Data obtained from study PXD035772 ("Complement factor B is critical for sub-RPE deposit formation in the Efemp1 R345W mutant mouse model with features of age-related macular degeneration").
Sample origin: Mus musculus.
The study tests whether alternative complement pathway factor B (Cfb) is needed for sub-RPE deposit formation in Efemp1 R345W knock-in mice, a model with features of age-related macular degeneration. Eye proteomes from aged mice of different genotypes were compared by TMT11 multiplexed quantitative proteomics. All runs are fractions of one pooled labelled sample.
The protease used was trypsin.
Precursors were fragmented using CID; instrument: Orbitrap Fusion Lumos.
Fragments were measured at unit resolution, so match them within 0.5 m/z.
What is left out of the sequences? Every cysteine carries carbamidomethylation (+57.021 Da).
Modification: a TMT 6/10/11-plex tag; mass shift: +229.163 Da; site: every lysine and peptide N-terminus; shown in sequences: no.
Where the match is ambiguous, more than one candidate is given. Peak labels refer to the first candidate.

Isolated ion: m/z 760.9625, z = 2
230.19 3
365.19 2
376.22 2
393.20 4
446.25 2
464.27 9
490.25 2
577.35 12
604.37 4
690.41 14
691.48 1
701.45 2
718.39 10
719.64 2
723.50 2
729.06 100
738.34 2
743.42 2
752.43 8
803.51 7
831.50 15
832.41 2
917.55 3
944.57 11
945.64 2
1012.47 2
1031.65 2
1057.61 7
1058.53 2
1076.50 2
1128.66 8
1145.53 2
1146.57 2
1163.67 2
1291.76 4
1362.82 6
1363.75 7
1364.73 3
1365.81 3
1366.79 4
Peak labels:
y1	376.22
y2	490.25
y3	604.37
y4	718.39
y5	831.50
y6	944.57
y7	1057.61
y8	1128.66
b1	393.20
b2	464.27
b3	577.35
b4	690.41
b5	803.51
b6	917.55
b7	1031.65
b2-H2O	446.25
a1	365.19
b4 iso1	691.48
y5 iso1	832.41
y6 iso1	945.64
y7 iso1	1058.53
Leading candidate: YALILNNNK (99%)
Modifications: only the fixed ones
Formula: C64[13C]8H119N15[15N]2O18
Theoretical neutral mass: 1519.9128 Da
Backbone bonds with an ion: 8 of 8
From protein: Asporin (Aspn, Q99MQ4)
Protein positions: 122-130
Cleavage: one end was not made by the enzyme